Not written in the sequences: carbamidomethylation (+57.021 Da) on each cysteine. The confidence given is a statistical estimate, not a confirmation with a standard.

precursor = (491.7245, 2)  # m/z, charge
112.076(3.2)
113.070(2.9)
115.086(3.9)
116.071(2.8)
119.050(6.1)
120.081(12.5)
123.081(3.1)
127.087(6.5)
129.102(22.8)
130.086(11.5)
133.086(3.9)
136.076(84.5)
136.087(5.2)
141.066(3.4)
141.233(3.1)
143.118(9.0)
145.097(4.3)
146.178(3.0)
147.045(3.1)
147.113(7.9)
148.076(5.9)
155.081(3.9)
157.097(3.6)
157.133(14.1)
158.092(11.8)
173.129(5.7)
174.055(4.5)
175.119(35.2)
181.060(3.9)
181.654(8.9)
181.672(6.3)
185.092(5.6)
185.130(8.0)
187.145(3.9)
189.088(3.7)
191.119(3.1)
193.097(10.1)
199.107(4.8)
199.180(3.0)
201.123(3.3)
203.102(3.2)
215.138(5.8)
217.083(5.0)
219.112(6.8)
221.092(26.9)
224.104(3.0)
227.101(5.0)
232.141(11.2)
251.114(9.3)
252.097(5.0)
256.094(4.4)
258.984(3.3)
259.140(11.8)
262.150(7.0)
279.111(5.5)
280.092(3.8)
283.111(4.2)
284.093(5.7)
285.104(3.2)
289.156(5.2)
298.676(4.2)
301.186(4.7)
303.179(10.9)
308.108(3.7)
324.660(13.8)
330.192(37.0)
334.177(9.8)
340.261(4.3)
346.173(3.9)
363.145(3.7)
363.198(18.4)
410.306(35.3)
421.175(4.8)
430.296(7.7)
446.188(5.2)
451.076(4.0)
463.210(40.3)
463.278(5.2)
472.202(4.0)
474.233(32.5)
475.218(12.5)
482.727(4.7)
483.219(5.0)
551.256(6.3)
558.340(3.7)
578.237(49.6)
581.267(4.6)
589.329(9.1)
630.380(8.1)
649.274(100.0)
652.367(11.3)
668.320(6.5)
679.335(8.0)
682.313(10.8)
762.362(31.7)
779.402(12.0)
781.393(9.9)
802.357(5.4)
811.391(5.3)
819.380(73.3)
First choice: YGLADCAGR
Confidence: 99%
Modifications: only the fixed ones
Chemical formula: C40H63N13O14S
Theoretical neutral mass: 981.4338 Da
Error: +0.6 ppm
Organism: Mycobacterium tuberculosis
Ions assigned:
136.076	Y immonium
157.133	internal LA-CO
158.092	y1-NH3
175.119	y1
185.130	internal LA
193.097	a2
221.092	b2
232.141	y2
303.179	y3
334.177	b3
446.188	y4-NH3
463.210	y4
578.237	y5
649.274	y6
762.362	y7
802.357	y8-NH3
819.380	y8

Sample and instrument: The specimen is from Mycobacterium tuberculosis H37Rv. Enzyme used for proteolysis: trypsin. Measured on Orbitrap Eclipse.